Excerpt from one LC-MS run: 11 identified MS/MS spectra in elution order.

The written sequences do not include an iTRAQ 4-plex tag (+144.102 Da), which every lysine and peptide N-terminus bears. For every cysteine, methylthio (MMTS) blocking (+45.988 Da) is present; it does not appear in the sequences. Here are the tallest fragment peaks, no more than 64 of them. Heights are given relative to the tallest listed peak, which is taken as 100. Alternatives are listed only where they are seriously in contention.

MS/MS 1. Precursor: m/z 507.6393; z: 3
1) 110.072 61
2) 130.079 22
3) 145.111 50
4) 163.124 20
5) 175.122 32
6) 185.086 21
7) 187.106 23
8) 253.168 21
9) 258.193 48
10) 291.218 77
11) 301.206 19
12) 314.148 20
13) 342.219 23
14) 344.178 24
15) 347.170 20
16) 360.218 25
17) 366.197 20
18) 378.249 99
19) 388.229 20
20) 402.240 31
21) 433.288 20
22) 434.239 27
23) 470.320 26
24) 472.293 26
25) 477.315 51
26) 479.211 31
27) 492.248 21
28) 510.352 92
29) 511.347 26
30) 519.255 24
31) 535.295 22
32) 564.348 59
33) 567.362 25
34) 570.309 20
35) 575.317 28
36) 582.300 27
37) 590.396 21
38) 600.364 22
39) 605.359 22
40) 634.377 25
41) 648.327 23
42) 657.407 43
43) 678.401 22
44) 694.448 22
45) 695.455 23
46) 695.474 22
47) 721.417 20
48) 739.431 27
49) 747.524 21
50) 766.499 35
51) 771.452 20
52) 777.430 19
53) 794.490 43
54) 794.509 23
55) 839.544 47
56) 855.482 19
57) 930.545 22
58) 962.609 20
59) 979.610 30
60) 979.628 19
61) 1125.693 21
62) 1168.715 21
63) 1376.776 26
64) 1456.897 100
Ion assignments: y1 = 291.218; y2 = 378.249; y3 = 477.315; y4 = 564.348; b1 = 258.193; b3-NH3 = 510.352; b5-NH3 = 694.448; whole tag = 145.111
Best match: LLRPSM[+15.9949]VSVSK
Confidence in the match: confident
Error: -2.6 ppm
Bonds covered: 5 of 10
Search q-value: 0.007
Precursor neutral mass: 1519.896 Da
Order taken from the database: L2-V7

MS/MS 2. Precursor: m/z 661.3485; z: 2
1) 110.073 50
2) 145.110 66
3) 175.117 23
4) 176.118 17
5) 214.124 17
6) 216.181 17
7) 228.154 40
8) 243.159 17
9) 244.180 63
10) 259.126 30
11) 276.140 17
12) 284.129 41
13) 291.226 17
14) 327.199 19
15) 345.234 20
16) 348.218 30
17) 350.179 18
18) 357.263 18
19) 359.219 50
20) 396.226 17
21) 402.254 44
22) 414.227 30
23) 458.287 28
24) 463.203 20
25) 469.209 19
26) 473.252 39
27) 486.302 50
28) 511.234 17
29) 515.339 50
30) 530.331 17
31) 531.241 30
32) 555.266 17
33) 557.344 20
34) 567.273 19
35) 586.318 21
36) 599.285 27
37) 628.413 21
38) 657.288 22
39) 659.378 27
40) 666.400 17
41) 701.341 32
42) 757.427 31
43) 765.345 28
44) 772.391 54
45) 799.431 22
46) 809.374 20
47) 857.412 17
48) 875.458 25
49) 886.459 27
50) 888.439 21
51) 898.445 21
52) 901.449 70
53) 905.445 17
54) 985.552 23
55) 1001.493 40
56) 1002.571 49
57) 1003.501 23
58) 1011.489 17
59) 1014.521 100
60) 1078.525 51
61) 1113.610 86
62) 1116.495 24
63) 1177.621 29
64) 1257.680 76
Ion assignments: y1 = 175.117; y7 = 765.345; y10 = 1078.525; b1 = 244.180; b2 = 357.263; b3 = 486.302; b4 = 557.344; y10-CH4SO = 1014.521; y10-NH3(2+) = 531.241; a1 = 216.181; whole tag = 145.110
Best match: VLEAAVGDM[+15.9949]TR
Confidence in the match: probable
Error: -0.4 ppm
Bonds covered: 5 of 10
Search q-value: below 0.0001
Precursor neutral mass: 1320.682 Da
Order taken from the database: A5-T10

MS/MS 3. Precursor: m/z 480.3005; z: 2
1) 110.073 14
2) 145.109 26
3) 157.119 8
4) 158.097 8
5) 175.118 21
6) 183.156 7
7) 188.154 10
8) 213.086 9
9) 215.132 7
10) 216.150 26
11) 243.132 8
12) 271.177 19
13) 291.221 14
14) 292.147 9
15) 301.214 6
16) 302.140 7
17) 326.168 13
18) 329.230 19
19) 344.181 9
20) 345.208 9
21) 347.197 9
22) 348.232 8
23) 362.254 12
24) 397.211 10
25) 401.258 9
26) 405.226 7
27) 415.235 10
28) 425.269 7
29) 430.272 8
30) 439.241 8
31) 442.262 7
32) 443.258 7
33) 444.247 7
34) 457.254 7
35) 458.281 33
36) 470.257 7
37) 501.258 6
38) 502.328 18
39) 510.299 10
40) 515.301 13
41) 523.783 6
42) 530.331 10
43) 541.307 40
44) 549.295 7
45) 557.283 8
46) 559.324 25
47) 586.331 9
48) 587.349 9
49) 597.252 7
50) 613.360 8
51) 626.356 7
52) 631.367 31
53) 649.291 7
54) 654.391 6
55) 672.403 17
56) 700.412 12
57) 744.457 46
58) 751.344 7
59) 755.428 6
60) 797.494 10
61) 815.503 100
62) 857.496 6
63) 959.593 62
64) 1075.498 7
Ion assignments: y1 = 175.118; y4 = 502.328; y5 = 631.367; y6 = 744.457; b1 = 216.150; b2 = 329.230; b3 = 458.281; b4 = 559.324; b5 = 672.403; y2-NH3 = 271.177; y5-H2O = 613.360; b4-H2O = 541.307; b5-H2O = 654.391; a1 = 188.154; a3 = 430.272; precursor = 959.593; internal-IET-H2O = 326.168; internal-IET = 344.181; whole tag = 145.109
Best match: AIETLIR
Confidence in the match: confident
Error: -7.2 ppm
Bonds covered: 6 of 6
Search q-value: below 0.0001
Precursor neutral mass: 958.586 Da
Order taken from the database: none

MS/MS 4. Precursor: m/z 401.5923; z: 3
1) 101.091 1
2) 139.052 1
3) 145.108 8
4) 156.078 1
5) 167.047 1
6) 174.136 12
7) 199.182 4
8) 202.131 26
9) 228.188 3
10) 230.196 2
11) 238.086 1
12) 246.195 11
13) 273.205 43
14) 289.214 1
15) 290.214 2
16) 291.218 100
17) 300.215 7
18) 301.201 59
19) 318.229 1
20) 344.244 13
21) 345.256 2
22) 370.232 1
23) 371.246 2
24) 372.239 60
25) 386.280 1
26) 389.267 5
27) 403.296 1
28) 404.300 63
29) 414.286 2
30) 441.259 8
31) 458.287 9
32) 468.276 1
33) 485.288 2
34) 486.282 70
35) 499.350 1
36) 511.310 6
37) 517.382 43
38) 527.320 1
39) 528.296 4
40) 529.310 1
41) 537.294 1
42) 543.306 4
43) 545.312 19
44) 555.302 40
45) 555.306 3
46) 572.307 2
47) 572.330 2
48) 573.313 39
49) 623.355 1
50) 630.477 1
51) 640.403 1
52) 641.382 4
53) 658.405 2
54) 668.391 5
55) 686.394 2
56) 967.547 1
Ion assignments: y1 = 291.218; y2 = 404.300; y3 = 517.382; y4 = 630.477; b1 = 202.131; b2 = 301.201; b3 = 372.239; b4 = 486.282; b5 = 573.313; b6 = 686.394; b4-H2O = 468.276; b5-H2O = 555.302; b6-H2O = 668.391; a1 = 174.136; a2 = 273.205; a3 = 344.244; a4 = 458.287; a6 = 658.405
Best match: GVANSILIK
Confidence in the match: confident
Error: -7.2 ppm
Bonds covered: 8 of 8
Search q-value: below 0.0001
Precursor neutral mass: 1201.755 Da
Order taken from the database: none

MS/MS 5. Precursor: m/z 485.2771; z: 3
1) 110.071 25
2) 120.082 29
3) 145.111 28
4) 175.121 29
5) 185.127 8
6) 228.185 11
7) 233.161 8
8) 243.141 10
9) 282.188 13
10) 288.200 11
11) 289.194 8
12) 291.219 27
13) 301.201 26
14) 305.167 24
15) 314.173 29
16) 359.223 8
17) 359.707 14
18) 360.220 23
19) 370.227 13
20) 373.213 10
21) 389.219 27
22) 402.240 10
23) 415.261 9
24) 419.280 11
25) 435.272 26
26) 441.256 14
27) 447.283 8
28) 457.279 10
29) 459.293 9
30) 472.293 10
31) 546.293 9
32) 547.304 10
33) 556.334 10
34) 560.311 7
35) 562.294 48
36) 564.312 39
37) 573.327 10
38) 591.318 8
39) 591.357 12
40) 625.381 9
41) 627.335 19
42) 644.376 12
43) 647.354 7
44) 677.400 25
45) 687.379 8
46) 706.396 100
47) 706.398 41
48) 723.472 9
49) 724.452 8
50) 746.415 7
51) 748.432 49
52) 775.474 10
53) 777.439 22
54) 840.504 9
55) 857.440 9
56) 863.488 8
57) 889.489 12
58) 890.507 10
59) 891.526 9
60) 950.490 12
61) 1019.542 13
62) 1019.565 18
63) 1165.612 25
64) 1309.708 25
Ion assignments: y1 = 175.121; y3 = 435.272; y4 = 564.312; y5 = 677.400; y6 = 748.432; y8 = 950.490; b4 = 706.398; b5 = 777.439; b5(2+) = 389.219; b6 = 890.507; b7 = 1019.565; y2-NH3 = 305.167; y4-H2O = 546.293; internal-ALE = 314.173; Imm-F = 120.082; whole tag = 145.111
Best match: SKSDALEIFR
Confidence in the match: confident
Error: -5.9 ppm
Bonds covered: 6 of 9
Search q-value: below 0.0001
Precursor neutral mass: 1452.809 Da
Order taken from the database: S1-K2, S3-D4, I8-F9

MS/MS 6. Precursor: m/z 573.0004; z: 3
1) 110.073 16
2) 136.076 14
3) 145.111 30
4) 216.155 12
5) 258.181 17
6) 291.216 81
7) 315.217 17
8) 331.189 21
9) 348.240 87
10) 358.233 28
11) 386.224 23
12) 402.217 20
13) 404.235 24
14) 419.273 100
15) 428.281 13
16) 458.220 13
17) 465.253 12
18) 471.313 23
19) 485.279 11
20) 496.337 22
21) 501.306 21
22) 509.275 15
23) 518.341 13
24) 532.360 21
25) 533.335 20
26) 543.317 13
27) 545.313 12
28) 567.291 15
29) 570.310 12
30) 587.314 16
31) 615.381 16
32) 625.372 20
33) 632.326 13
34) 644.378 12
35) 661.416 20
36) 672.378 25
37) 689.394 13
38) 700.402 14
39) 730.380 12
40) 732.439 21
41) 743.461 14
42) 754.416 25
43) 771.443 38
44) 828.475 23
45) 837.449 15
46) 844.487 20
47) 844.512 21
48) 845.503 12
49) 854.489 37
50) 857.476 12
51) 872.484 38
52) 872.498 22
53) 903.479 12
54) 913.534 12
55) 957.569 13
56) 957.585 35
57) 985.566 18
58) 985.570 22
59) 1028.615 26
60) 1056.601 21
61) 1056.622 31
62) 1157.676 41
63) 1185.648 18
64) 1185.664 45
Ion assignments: y1 = 291.216; y2 = 348.240; y3 = 419.273; y4 = 532.360; y6 = 732.439; b5 = 771.443; b5(2+) = 386.224; b6 = 872.498; b7 = 985.570; b8 = 1056.622; b9 = 1185.664; y5-NH3 = 644.378; y11-NH3(2+) = 672.378; b3-NH3 = 496.337; b4-NH3 = 625.372; b5-NH3 = 754.416; b6-H2O = 854.489; a7 = 957.585; whole tag = 145.111
Best match: LVREETLAEIAGK
Confidence in the match: confident
Error: -13.5 ppm
Bonds covered: 8 of 12
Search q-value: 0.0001
Precursor neutral mass: 1715.979 Da
Order taken from the database: L1-E5

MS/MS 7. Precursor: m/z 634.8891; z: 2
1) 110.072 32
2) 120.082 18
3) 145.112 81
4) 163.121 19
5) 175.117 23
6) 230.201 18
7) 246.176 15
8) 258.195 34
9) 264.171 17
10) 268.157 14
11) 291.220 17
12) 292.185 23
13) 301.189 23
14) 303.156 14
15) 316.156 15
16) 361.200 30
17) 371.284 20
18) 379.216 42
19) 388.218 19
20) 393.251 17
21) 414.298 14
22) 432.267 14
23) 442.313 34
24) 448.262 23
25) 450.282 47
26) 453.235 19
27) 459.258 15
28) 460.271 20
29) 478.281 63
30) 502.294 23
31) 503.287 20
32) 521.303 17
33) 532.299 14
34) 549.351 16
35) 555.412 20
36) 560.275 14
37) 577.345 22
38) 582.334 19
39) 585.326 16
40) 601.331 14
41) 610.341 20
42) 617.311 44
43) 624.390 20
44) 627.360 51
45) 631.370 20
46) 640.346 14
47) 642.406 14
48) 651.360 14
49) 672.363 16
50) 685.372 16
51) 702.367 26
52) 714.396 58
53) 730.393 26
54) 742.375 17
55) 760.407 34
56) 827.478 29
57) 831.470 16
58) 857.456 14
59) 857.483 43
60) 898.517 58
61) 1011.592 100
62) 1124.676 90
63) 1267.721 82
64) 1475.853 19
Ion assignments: y1 = 175.117; y6 = 627.360; y7 = 714.396; y8 = 827.478; y9 = 898.517; y10 = 1011.592; b1 = 258.195; b2 = 371.284; b3 = 442.313; b4 = 555.412; y6-NH3 = 610.341; a1 = 230.201; whole tag = 145.112
Best match: ILALSPAVNAR
Confidence in the match: confident
Error: -7.7 ppm
Bonds covered: 6 of 10
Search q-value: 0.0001
Precursor neutral mass: 1267.764 Da
Order taken from the database: P6-A10

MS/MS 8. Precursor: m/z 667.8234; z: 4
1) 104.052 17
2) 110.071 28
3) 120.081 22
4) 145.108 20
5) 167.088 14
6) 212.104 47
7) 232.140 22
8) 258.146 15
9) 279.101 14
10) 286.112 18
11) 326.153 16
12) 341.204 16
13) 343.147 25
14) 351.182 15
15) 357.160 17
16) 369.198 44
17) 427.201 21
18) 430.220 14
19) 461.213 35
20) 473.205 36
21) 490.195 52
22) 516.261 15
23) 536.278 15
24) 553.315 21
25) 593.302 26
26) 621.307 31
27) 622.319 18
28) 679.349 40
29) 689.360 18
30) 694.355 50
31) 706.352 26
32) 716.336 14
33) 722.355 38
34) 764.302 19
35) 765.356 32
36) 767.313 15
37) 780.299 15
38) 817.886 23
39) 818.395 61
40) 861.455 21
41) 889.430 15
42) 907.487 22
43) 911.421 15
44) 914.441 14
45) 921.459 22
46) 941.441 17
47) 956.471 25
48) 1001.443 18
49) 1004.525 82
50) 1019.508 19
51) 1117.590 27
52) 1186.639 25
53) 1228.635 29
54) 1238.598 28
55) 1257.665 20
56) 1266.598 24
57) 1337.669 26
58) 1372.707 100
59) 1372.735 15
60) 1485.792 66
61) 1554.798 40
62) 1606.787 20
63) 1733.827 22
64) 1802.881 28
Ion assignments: y2 = 279.101; y4 = 490.195; b1 = 232.140; b2 = 369.198; b5 = 694.355; b10 = 1186.639; b11 = 1257.665; b12 = 1372.707; b13 = 1485.792; b14(2+) = 817.886; b15 = 1733.827; b16-H2O = 1802.881; a2 = 341.204; Imm-M = 104.052; Imm-H = 110.071; whole tag = 145.108
Best match: SHPIDARPPAADLCVSESAAPNME
Confidence in the match: probable
Error: +16.2 ppm
Bonds covered: 11 of 23
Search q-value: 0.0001
Precursor neutral mass: 2667.264 Da
Order taken from the database: P3-D5, A6-A10, S16-A20, P21-N22, M23-E24

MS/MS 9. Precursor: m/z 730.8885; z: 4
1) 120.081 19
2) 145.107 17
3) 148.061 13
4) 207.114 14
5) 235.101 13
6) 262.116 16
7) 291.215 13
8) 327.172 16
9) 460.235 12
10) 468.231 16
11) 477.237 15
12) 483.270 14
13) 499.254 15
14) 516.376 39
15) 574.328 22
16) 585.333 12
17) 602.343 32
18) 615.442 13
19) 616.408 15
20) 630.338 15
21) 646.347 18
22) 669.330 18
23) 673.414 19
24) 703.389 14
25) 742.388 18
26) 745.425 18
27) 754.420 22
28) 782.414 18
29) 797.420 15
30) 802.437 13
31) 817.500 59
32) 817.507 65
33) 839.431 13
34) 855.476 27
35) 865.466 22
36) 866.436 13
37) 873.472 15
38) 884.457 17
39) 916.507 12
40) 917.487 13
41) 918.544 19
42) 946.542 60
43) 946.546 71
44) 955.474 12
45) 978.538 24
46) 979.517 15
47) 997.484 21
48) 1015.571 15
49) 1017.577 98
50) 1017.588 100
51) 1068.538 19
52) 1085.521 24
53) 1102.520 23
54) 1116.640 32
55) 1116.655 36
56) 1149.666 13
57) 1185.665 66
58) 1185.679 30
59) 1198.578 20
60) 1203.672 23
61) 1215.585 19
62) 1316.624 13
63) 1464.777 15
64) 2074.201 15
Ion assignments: y1 = 148.061; y11 = 1102.520; y12 = 1215.585; b2 = 516.376; b3 = 615.442; b5 = 817.500; b6 = 946.546; b7 = 1017.577; b8 = 1116.655; b9 = 1203.672; b9(2+) = 602.343; b11 = 1464.777; y12-NH3 = 1198.578; b9-H2O = 1185.665; a6 = 918.544; internal-KVSD = 574.328; Imm-F = 120.081; whole tag = 145.107
Best match: VKVSDEAVSFNQLIGRAPTGETNAE
Confidence in the match: probable
Error: +2.3 ppm
Bonds covered: 11 of 24
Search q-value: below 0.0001
Precursor neutral mass: 2919.525 Da
Order taken from the database: V1-K2, S4-D5, F10-N11, Q12-L13, G15-A24

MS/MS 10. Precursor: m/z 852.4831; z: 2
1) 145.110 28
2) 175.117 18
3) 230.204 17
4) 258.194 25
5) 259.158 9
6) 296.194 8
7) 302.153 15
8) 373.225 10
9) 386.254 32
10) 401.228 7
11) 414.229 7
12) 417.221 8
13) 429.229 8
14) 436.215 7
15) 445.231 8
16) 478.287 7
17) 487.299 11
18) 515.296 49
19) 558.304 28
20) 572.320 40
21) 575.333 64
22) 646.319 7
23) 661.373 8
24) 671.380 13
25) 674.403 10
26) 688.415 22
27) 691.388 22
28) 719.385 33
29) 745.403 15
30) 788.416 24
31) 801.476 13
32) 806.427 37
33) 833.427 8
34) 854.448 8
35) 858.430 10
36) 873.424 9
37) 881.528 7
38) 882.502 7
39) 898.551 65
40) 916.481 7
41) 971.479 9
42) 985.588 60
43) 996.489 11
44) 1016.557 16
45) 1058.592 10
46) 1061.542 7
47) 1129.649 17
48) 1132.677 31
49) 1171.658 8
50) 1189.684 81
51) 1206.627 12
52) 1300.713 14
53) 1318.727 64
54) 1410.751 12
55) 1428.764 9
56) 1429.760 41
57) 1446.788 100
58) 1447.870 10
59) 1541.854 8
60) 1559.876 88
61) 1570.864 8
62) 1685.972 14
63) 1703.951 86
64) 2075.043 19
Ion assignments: y1 = 175.117; y5 = 575.333; y6 = 688.415; y8 = 898.551; y9 = 985.588; y11 = 1189.684; y12 = 1318.727; y13 = 1446.788; b1 = 258.194; b2 = 386.254; b3 = 515.296; b4 = 572.320; b5 = 719.385; b6 = 806.427; b8 = 1016.557; b9 = 1129.649; y5-NH3 = 558.304; y6-NH3 = 671.380; y8-NH3 = 881.528; y11-H2O = 1171.658; y12-H2O = 1300.713; y13-H2O = 1428.764; y13-NH3 = 1429.760; b6-H2O = 788.416; a3 = 487.299; a5 = 691.388; internal-PGF = 302.153; whole tag = 145.110
Best match: IQEGFSPLLPGFVR
Confidence in the match: confident
Error: -0.7 ppm
Bonds covered: 9 of 13
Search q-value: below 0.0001
Precursor neutral mass: 1702.952 Da
Order taken from the database: P7-L8, P10-V13

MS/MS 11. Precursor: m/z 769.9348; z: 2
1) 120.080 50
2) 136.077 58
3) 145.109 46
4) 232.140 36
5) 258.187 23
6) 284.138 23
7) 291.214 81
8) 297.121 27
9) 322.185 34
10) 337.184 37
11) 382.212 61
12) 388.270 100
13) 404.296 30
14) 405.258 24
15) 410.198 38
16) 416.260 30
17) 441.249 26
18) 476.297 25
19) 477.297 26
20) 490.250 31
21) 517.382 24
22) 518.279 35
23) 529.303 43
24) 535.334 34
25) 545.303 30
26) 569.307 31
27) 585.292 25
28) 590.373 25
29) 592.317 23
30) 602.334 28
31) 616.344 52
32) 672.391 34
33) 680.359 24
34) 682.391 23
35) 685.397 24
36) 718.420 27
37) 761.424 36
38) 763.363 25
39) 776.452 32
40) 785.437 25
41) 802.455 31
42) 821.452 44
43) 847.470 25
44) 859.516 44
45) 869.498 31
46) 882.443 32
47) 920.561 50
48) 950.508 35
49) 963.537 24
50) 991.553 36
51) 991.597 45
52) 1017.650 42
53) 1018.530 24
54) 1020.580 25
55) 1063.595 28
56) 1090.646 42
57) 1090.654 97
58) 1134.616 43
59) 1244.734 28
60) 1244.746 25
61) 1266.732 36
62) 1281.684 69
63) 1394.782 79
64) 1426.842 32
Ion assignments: y2 = 322.185; y7 = 821.452; y8 = 950.508; y9 = 1063.595; y10 = 1134.616; y11 = 1281.684; b2 = 405.258; b3 = 476.297; b5 = 718.420; precursor-NH3(2+) = 761.424; Imm-F = 120.080; whole tag = 145.109
Best match: LFALEGVTLEFR
Confidence in the match: confident
Error: -4.9 ppm
Bonds covered: 6 of 11
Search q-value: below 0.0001
Precursor neutral mass: 1537.855 Da
Order taken from the database: G6-E10, F11-R12

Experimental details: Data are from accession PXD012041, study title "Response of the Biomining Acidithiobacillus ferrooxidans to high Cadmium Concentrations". Sampled organism(s): Acidithiobacillus ferrooxidans ATCC 53993. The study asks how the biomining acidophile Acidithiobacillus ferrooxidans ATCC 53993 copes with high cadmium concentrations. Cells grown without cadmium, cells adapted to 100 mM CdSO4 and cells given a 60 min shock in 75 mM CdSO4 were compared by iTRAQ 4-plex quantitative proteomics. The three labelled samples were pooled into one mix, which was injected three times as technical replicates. Recorded for this sample: strain: ATCC 53993; material: cells; itraq mix: control (114), adapted to 100 mM CdSO4 (115), 60 min shock in 75 mM CdSO4 (116). The enzyme used for digestion was trypsin. Data acquired on TripleTOF 5600.